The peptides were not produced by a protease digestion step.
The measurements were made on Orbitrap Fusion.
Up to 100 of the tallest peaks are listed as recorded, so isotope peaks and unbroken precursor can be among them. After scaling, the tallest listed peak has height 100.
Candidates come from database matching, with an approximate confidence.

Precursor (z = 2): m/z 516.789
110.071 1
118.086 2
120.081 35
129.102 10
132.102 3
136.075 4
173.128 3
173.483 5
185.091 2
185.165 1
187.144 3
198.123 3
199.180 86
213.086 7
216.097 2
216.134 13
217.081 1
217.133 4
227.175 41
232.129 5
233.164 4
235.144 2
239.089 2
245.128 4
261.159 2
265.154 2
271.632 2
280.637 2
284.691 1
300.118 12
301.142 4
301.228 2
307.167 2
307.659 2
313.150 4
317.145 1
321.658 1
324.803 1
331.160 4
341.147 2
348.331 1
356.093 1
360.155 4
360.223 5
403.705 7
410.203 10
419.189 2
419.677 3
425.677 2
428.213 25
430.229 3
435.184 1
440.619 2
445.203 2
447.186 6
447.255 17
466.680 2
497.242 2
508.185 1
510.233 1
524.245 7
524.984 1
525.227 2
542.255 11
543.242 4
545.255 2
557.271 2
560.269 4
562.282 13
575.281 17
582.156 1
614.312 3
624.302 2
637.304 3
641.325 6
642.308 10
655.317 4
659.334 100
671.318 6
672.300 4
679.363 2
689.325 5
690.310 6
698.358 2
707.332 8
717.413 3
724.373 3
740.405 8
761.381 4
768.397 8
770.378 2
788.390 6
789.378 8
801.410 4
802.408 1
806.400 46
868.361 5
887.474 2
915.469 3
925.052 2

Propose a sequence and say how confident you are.
LIFPDSKNV - firm

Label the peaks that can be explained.
118.086 → y1
232.129 → y2
360.223 → y3
447.255 → y4
562.282 → y5
659.334 → y6
806.400 → y7
403.705 → y7²⁺
227.175 → b2
430.229 → y4-NH3
545.255 → y5-NH3
641.325 → y6-H2O
642.308 → y6-NH3
321.658 → y6-NH3²⁺
788.390 → y7-H2O
789.378 → y7-NH3
199.180 → a2
185.091 → int PD-CO
198.123 → int SK-H2O
213.086 → int PD
216.134 → int SK
217.133 → int FP-CO
233.164 → int IF-CO
245.128 → int FP
261.159 → int IF
300.118 → int PDS
313.150 → int DSK-H2O
331.160 → int DSK
360.155 → int FPD
428.213 → int PDSK
445.203 → int DSKN
447.186 → int FPDS
542.255 → int PDSKN
120.081 → Imm-F

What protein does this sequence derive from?
Transcription factor 20 (TCF20, Q9UGU0), residues 1489 to 1497.

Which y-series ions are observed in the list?
y1, y2, y3, y4, y5, y6 and y7.